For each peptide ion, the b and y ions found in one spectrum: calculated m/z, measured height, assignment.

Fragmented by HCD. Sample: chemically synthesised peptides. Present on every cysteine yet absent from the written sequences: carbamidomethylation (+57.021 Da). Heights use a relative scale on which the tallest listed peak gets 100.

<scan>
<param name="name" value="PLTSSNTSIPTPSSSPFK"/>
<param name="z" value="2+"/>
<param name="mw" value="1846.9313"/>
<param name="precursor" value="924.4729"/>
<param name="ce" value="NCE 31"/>
<mz>147.113 211.144 294.181 312.192 391.234 399.224 478.266 486.256 600.299 701.346 749.383 788.378 850.430 901.463 947.483 1060.567 1147.599 1248.647 1362.690 1449.722 1536.754 1637.802</mz>
<rel_int>6.0 26.9 4.9 17.5 18.8 5.5 8.2 2.7 4.9 5.6 35.4 5.2 7.0 5.8 100.0 9.8 14.1 7.9 7.9 7.6 4.9 5.2</rel_int>
<label>"y1" "b2" "y2" "b3" "y3" "b4" "y4" "b5" "b6" "b7" "y7" "b8" "y8" "b9" "y9" "y10" "y11" "y12" "y13" "y14" "y15" "y16"</label>
</scan>

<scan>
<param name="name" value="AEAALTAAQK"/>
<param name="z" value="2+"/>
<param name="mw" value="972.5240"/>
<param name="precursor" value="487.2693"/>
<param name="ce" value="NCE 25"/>
<mz>147.113 201.087 272.124 275.171 316.192 343.161 346.208 351.711 387.229 417.246 451.751 456.245 518.293 557.293 628.330 631.377 699.367 702.414 773.452 827.426 902.494</mz>
<rel_int>4.4 94.8 43.0 3.7 3.7 20.8 7.0 0.9 6.7 13.6 2.2 6.6 47.5 1.9 1.3 47.9 0.7 41.1 100.0 0.5 1.6</rel_int>
<label>"y1" "b2" "b3" "y2" "y6 2+" "b4" "y3" "y7 2+" "y8 2+" "y4" "y9 2+" "b5" "y5" "b6" "b7" "y6" "b8" "y7" "y8" "b9" "y9"</label>
</scan>

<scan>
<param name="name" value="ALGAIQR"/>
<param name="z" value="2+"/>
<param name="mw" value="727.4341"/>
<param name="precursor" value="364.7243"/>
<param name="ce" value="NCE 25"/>
<mz>175.119 185.128 242.150 244.153 272.664 303.178 313.187 329.206 416.262 426.271 487.299 544.320 657.404</mz>
<rel_int>2.9 17.9 5.8 0.3 0.5 3.5 1.7 6.4 8.1 0.2 5.6 100.0 2.0</rel_int>
<label>"y1" "b2" "b3" "y4 2+" "y5 2+" "y2" "b4" "y6 2+" "y3" "b5" "y4" "y5" "y6"</label>
</scan>

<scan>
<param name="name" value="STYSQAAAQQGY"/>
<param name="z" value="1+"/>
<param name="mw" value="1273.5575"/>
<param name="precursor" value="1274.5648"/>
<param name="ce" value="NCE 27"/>
<mz>182.081 239.103 352.150 367.161 439.182 495.220 566.257 567.241 637.294 638.278 708.331 709.315 780.352 836.390 908.411 923.422 1036.469 1086.485 1093.491</mz>
<rel_int>2.5 11.8 5.4 43.6 11.8 53.1 40.8 21.0 55.5 66.8 50.8 91.3 100.0 18.9 83.3 20.8 94.7 10.1 35.8</rel_int>
<label>"y1" "y2" "b3" "y3" "b4" "y4" "y5" "b5" "y6" "b6" "y7" "b7" "b8" "y8" "b9" "y9" "b10" "y10" "b11"</label>
</scan>

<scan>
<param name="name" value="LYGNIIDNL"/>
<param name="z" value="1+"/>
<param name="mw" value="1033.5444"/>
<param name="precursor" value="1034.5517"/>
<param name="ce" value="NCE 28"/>
<mz>246.145 277.155 334.176 361.172 448.219 474.256 561.303 587.340 674.387 701.383 758.404 789.414 903.457 921.468</mz>
<rel_int>5.7 15.7 5.5 6.0 86.1 10.6 100.0 7.0 31.0 1.3 5.4 22.5 13.3 5.6</rel_int>
<label>"y2" "b2" "b3" "y3" "b4" "y4" "b5" "y5" "b6" "y6" "y7" "b7" "b8" "y8"</label>
</scan>

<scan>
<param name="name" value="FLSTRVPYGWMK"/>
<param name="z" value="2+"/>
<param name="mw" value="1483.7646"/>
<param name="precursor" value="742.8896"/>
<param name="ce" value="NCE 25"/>
<mz>147.113 261.160 278.153 521.254 612.813 704.409 781.370 1021.547 1207.626 1224.619 1338.666</mz>
<rel_int>82.1 27.2 77.9 29.7 34.9 54.7 56.9 51.4 100.0 64.9 61.7</rel_int>
<label>"y1" "b2" "y2" "y4" "y10 2+" "b6" "y6" "b9" "b10" "y10" "b11"</label>
</scan>

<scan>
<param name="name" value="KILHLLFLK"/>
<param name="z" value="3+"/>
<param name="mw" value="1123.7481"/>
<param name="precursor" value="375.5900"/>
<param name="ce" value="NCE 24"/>
<mz>147.113 246.668 260.197 303.210 317.220 355.270 359.752 385.750 407.265 433.287 442.292 492.329 498.834 520.349 605.413 633.433 718.497 770.492 865.566 883.576</mz>
<rel_int>92.5 20.5 61.1 10.7 6.2 7.0 7.9 54.1 88.9 27.5 66.2 64.8 83.1 100.0 9.1 53.3 20.1 26.2 21.6 5.5</rel_int>
<label>"y1" "b4 2+" "y2" "b5 2+" "y5 2+" "b3" "b6 2+" "y6 2+" "y3" "b7 2+" "y7 2+" "b4" "y8 2+" "y4" "b5" "y5" "b6" "y6" "b7" "y7"</label>
</scan>

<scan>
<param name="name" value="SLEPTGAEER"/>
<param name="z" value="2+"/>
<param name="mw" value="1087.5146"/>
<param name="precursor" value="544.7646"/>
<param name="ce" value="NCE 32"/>
<mz>175.119 201.123 304.162 330.166 331.659 380.185 433.204 504.241 561.263 656.325 662.310 759.363 888.406</mz>
<rel_int>7.2 45.6 6.8 10.7 6.3 46.4 8.7 5.0 18.0 2.1 17.2 100.0 18.2</rel_int>
<label>"y1" "b2" "y2" "b3" "y6 2+" "y7 2+" "y3" "y4" "y5" "b7" "y6" "y7" "y8"</label>
</scan>

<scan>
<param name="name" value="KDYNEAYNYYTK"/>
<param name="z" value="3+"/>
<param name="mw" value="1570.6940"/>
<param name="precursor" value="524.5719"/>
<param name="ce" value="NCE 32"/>
<mz>147.113 244.129 248.160 325.643 407.193 411.224 426.200 521.235 574.287 650.278 688.330 721.315 851.393 884.378 922.430</mz>
<rel_int>20.8 15.3 46.0 10.4 15.2 46.9 5.1 24.7 44.4 88.6 75.7 48.2 100.0 10.4 17.6</rel_int>
<label>"y1" "b2" "y2" "b5 2+" "b3" "y3" "y6 2+" "b4" "y4" "b5" "y5" "b6" "y6" "b7" "y7"</label>
</scan>

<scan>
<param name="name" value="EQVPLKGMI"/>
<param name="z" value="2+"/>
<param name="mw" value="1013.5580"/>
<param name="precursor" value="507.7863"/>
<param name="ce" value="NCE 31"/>
<mz>132.102 258.108 263.142 329.701 357.177 379.236 448.259 561.343 658.396 752.430 757.464 883.471</mz>
<rel_int>10.0 44.4 1.5 31.8 5.4 2.4 27.8 7.7 100.0 2.1 22.9 2.7</rel_int>
<label>"y1" "b2" "y2" "y6 2+" "b3" "y7 2+" "y4" "y5" "y6" "b7" "y7" "b8"</label>
</scan>

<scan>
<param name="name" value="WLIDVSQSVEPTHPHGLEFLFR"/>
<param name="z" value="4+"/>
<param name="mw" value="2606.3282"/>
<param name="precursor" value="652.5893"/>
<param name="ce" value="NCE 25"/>
<mz>175.119 300.171 322.187 356.195 435.271 484.258 509.777 527.272 528.282 558.303 560.295 582.340 589.306 626.833 627.350 631.992 632.992 661.002 677.357 694.025 711.382 714.382 725.883 732.367 770.062 790.404 807.757 839.939 842.441 881.488 883.455 929.473 947.484 991.000 1028.541 1098.048 1115.600</mz>
<rel_int>1.9 44.5 0.8 0.6 0.9 20.3 0.5 3.8 7.9 6.0 4.7 3.5 7.6 4.3 20.0 5.5 1.1 10.3 3.0 5.8 3.4 4.1 100.0 10.6 40.7 52.8 5.4 28.1 4.7 2.2 45.0 7.5 5.0 8.2 1.5 1.8 6.4</rel_int>
<label>"y1" "b2" "y2" "y5 2+" "y3" "y12 3+" "y8 2+" "y13 3+" "b4" "y9 2+" "y14 3+" "y4" "y15 3+" "y10 2+" "b5" "y16 3+" "b17 3+" "y17 3+" "y11 2+" "y18 3+" "y5" "b6" "y12 2+" "y19 3+" "y20 3+" "y13 2+" "y21 3+" "y14 2+" "b7" "y7" "y15 2+" "b8" "y16 2+" "y17 2+" "b9" "y19 2+" "y9"</label>
</scan>

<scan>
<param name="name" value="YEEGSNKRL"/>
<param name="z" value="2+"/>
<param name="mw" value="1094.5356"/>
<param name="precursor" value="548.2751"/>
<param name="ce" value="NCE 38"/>
<mz>288.203 293.113 337.701 530.341 617.373 674.394 803.437 932.480</mz>
<rel_int>9.9 42.8 11.3 14.8 13.5 68.4 100.0 32.1</rel_int>
<label>"y2" "b2" "y6 2+" "y4" "y5" "y6" "y7" "y8"</label>
</scan>

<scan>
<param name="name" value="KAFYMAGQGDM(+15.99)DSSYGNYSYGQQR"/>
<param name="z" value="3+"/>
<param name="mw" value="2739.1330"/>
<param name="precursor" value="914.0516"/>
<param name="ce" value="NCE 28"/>
<mz>175.119 200.139 303.178 347.208 431.236 488.258 510.271 651.321 712.349 738.353 769.370 897.429 901.416 1001.901 1015.459 1072.481 1235.544 1322.576 1331.539 1409.608 1524.635</mz>
<rel_int>8.5 3.7 16.4 8.5 11.6 49.7 14.1 44.9 15.8 100.0 6.2 17.2 34.7 5.3 17.7 77.1 19.8 10.5 5.1 8.5 5.6</rel_int>
<label>"y1" "b2" "y2" "b3" "y3" "y4" "b4" "y5" "b6" "y6" "b7" "b8" "y7" "b18 2+" "y8" "y9" "y10" "y11" "b12" "y12" "y13"</label>
</scan>